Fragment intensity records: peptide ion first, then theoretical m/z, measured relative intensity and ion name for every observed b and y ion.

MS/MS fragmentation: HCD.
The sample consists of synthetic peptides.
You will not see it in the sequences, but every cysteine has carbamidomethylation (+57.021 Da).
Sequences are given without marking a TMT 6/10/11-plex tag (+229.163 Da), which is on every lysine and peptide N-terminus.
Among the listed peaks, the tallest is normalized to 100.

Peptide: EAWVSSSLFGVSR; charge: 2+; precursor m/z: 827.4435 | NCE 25
175.119 = 37 [y1]
262.151 = 15 [y2]
359.213 = 100 [b1]
418.241 = 16 [y4]
430.250 = 77 [b2]
565.309 = 15 [y5]
616.329 = 74 [b3]
678.393 = 10 [y6]
715.398 = 84 [b4]
802.430 = 25 [b5]
852.457 = 26 [y8]
939.489 = 90 [y9]
976.494 = 14 [b7]
1038.558 = 64 [y10]
1089.578 = 24 [b8]
1224.637 = 60 [y11]
1295.674 = 68 [y12]
1479.768 = 19 [b12]

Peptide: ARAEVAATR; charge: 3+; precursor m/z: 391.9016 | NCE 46
175.119 = 100 [y1]
229.158 = 29 [b2²⁺]
264.676 = 4 [b3²⁺]
276.167 = 14 [y2]
301.207 = 32 [b1]
329.198 = 84 [b4²⁺]
347.204 = 22 [y3]
378.732 = 16 [b5²⁺]
414.250 = 11 [b6²⁺]
418.241 = 44 [y4]
517.309 = 22 [y5]
528.346 = 2 [b3]
646.352 = 8 [y6]
657.388 = 13 [b4]
717.389 = 12 [y7]
756.457 = 6 [b5]
827.494 = 4 [b6]

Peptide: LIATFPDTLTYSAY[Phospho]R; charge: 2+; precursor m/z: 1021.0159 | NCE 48
175.119 = 31 [y1]
343.254 = 100 [b1]
418.149 = 5 [y2]
456.338 = 42 [b2]
489.186 = 4 [y3]
527.375 = 33 [b3]
576.218 = 5 [y4]
628.423 = 22 [b4]
739.281 = 4 [y5]
775.492 = 7 [b5]
840.329 = 3 [y6]
953.413 = 2 [y7]
987.571 = 4 [b7]
1054.460 = 7 [y8]